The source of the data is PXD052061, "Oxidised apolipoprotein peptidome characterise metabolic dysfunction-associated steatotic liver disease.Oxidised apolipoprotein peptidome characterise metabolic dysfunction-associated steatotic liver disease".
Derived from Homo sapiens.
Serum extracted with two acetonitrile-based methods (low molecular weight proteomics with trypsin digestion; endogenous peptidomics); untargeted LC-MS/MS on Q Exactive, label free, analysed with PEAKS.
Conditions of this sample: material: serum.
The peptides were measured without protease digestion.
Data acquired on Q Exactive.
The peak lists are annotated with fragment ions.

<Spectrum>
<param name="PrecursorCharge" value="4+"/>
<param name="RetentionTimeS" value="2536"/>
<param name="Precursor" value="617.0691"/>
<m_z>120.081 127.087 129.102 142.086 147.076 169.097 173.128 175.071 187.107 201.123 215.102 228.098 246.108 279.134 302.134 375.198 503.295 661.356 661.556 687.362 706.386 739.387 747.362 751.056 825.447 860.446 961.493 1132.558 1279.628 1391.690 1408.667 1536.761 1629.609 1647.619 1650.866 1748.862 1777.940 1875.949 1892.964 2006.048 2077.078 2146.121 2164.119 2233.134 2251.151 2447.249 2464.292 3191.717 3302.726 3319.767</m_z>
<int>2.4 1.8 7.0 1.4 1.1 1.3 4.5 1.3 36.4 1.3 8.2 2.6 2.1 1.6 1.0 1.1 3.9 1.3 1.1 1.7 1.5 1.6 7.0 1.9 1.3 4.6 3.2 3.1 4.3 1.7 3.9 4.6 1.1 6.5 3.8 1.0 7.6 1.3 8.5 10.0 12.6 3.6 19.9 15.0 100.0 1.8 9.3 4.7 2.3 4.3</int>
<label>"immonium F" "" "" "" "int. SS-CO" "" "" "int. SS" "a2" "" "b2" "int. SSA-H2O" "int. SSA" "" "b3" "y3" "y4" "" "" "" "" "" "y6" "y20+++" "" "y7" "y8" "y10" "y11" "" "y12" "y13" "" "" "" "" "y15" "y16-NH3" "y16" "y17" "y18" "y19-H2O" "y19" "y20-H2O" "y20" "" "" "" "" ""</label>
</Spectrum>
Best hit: DVSSALDKLKEFGNTLEDKARE
ID confidence: 99%
Calculated mass: 2464.2445 Da | Bond coverage: 15 of 21 | Precursor neutral mass: 2464.247 Da | Residues whose order the peaks leave open: D1-V2, K8-L9, G13-N14, E17-D18, A20-E22